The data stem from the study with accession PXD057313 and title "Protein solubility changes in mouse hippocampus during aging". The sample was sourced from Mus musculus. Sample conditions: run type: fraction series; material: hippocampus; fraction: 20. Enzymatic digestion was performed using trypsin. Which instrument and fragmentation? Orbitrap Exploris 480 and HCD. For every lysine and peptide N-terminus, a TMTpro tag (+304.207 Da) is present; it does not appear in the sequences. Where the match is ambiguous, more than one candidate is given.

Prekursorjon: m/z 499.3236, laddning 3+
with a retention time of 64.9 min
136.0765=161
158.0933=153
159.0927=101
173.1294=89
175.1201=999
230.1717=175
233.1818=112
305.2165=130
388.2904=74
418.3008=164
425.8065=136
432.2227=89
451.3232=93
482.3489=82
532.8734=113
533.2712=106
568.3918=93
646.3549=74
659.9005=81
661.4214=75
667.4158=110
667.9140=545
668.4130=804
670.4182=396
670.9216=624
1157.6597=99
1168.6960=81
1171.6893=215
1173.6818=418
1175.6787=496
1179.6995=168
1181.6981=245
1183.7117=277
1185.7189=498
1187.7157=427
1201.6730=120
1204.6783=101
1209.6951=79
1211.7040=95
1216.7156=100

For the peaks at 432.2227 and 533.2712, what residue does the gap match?
The gap amounts to 101.0485; the matching residue is threonine (T) at residue mass 101.0477.

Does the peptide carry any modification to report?
The answer is no.

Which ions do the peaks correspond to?
175.1201  y1
432.2227  y4
533.2712  y5
646.3549  y6
418.3008  b1
425.8065  b2^2
482.3489  b3^2
532.8734  b4^2
568.3918  b5^2
661.4214  b7^2
158.0933  y1-17
305.2165  tag ion

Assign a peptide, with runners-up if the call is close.
LKITAADR
Reliability: 99%
Alternatives: n/a

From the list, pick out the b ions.
b1, b2, b3, b4, b5 and b7.

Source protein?
Rap1 GTPase-GDP dissociation stimulator 1 (Rap1gds1, E9Q912), residues 11 to 18; number of other genes with the same peptide: 1.

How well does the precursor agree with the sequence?
Compared with the calculated m/z (499.3199), the error amounts to +7.4 ppm.

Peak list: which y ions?
y1, y4, y5 and y6.